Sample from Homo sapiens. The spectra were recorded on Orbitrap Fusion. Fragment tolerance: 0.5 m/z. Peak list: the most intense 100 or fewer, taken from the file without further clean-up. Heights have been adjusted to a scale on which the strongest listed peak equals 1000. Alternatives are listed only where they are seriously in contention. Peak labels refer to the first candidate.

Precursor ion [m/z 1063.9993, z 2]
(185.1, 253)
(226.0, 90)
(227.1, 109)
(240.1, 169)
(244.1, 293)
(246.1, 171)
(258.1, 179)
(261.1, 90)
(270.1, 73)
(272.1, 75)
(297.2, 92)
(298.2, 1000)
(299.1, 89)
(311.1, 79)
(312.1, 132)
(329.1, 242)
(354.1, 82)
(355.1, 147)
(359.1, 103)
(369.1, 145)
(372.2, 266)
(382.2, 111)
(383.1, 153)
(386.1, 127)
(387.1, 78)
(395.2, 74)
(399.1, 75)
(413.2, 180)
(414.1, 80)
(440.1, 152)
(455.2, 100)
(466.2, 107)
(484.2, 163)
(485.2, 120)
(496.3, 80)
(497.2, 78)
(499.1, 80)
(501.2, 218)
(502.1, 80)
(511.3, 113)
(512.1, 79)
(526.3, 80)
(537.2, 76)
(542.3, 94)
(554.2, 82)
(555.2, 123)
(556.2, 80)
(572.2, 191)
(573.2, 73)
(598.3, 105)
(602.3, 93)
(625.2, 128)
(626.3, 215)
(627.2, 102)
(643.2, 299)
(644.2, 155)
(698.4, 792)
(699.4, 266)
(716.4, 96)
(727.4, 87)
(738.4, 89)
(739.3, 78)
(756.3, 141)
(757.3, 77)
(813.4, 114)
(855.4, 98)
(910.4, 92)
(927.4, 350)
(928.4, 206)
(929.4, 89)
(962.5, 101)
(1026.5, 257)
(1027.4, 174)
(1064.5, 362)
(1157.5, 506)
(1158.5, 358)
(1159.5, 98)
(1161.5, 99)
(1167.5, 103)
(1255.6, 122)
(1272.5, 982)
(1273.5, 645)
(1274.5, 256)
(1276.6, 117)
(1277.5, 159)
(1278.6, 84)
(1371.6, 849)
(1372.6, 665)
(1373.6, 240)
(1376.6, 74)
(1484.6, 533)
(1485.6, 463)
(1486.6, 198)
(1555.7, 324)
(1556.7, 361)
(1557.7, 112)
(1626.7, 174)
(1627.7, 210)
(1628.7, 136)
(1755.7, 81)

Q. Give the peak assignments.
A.
ion	m/z
y1	185.1
y2	298.2
y3	413.2
y4	542.3
y6	698.4
y7	813.4
y8	927.4
y9	1026.5
y10	1157.5
y11	1272.5
y12	1371.6
y13	1484.6
y14	1555.7
y15	1626.7
y16	1755.7
b2	244.1
b3	372.2
b4	501.2
b5	572.2
b6	643.2
b7	756.3
b8	855.4
y3-H2O	395.2
y8-NH3	910.4
b2-H2O	226.0
b2-NH3	227.1
b3-H2O	354.1
b3-NH3	355.1
b4-NH3	484.2
b5-H2O	554.2
b5-NH3	555.2
b6-H2O	625.2
b4 13C	502.1
b5 13C	573.2
b6 13C	644.2
y6 13C	699.4
b7 13C	757.3
y8 13C	928.4
y9 13C	1027.4
y10 13C	1158.5
y11 13C	1273.5
y12 13C	1372.6
y13 13C	1485.6
y14 13C	1556.7
y15 13C	1627.7

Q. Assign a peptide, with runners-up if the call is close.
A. DQQEAALVDMVNDGVEDLR(+10.01) (very high, 99%)

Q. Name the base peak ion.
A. m/z 298.2 is labelled y2, which refers to the last 2 residues (LR), charge 1+.

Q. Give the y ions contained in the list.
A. y1, y2, y3, y4, y6, y7, y8, y9, y10, y11, y12, y13, y14, y15 and y16.

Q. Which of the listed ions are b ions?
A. b2, b3, b4, b5, b6, b7 and b8.

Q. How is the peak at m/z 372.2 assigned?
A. m/z 372.2 represents b3, namely the first 3 residues (DQQ), charge 1+.